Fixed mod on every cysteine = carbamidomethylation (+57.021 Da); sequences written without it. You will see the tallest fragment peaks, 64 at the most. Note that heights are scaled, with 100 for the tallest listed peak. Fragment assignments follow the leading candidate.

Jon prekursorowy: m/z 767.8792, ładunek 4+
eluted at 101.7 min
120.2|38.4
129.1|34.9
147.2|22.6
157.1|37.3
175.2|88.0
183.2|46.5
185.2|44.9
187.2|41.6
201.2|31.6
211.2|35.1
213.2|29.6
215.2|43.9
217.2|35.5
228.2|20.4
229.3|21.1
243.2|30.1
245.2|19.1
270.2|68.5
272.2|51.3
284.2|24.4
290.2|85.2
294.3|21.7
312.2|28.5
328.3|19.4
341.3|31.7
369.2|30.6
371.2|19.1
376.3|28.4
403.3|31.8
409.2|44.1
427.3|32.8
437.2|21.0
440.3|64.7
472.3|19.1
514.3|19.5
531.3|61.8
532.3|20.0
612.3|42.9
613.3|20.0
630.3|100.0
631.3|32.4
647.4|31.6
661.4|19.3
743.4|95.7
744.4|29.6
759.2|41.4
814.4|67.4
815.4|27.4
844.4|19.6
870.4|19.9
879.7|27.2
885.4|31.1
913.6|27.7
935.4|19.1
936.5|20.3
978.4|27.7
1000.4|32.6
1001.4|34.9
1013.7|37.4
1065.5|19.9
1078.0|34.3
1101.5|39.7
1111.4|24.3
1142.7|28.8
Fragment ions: y1 (175.2) | b3 (270.2) | y4 or b5 (440.3) | y3++ or b4++ (185.2) | y6 (612.3) | y7 (759.2) | F immonium (120.2) | y20++ (1013.7) | b2 (157.1) | a2 (129.1) | y10 (1001.4) | y21++ (1078.0) | y3 or b4 (369.2) | y2 (312.2) | y18++ (913.6) | y19++ (978.4) | y2-H2O or b6++ (294.3) | y6 iso1 (613.3)
Putative peptide: GVIVAM[+15.9949]TLIEAEAAVHDM[+15.9949]LAGNAFGDAGHR - 99%
Monoisotopic mass: 3067.4855 Da
Mass error: +0.7 ppm
Precursor neutral mass: 3067.488 Da
Order not shown by the fragments: G1-V2, V4-I9, A13-A20, G21-A23, G25-G28

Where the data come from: Proteins were proteolysed with trypsin. The instrument was Orbitrap Fusion Lumos. Fragments were measured at unit resolution, so match them within 0.5 m/z.